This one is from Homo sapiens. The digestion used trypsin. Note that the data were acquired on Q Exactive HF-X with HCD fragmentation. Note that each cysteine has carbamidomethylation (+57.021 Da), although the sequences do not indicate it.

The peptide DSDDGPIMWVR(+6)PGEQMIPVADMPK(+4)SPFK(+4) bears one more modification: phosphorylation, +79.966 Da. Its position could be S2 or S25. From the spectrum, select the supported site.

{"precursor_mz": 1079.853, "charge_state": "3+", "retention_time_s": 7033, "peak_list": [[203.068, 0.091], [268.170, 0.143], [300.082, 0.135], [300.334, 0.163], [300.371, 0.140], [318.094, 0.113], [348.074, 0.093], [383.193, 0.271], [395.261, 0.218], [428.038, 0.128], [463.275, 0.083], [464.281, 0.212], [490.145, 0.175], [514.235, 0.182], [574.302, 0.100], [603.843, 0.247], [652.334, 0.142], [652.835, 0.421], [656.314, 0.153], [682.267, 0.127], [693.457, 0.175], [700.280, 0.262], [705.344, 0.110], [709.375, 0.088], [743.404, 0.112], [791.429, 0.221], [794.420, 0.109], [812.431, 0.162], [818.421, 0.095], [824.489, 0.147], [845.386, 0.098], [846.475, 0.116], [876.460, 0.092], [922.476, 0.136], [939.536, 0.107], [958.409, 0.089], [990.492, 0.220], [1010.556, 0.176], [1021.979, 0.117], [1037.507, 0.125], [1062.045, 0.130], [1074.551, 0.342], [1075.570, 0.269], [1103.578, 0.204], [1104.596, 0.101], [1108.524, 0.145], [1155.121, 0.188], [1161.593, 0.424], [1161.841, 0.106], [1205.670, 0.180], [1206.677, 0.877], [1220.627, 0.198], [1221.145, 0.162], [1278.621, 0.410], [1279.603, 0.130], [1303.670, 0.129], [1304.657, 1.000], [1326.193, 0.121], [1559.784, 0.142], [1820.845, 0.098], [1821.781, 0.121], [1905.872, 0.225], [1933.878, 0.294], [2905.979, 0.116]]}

Modified at S25: DSDDGPIMWVR(+6)PGEQMIPVADMPK(+4)S(ph)PFK(+4). The fragment evidence, y11^2+ at 652.835, y11 at 1304.657 and b17 at 1933.878, agrees with S25 but not with S2.

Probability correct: 0.99
Peak assignments:
| m/z | ion |
|---|---|
| 1304.66 | y11 |
| 1206.68 | y11-H3PO4 |
| 652.84 | y11^2+ |
| 1933.88 | b17 |
| 383.19 | int. DGPI |
| 700.28 | b7 |
| 603.84 | y11-H3PO4^2+ |
| 791.43 | y6 |
| 395.26 | y3 |
| 464.28 | y4-H3PO4 |
| 1220.63 | y21-H3PO4^2+ |
| 1155.12 | y20-H3PO4^2+ |
| 514.24 | int. PVADM |
| 1010.56 | y9-H3PO4 |
| 490.15 | b5 |
| 693.46 | y6-H3PO4 |
| 824.49 | y7-H3PO4 |
| 1108.52 | y9 |
| 922.48 | y7 |
| 300.08 | b3-H2O |
| 682.27 | b7-H2O |
| 1037.51 | y8 |
| 1326.19 | y22^2+ |
| 318.09 | b3 |
| 939.54 | y8-H3PO4 |
| 845.39 | b15^2+ |
| 203.07 | b2 |
| 709.38 | y12^2+ |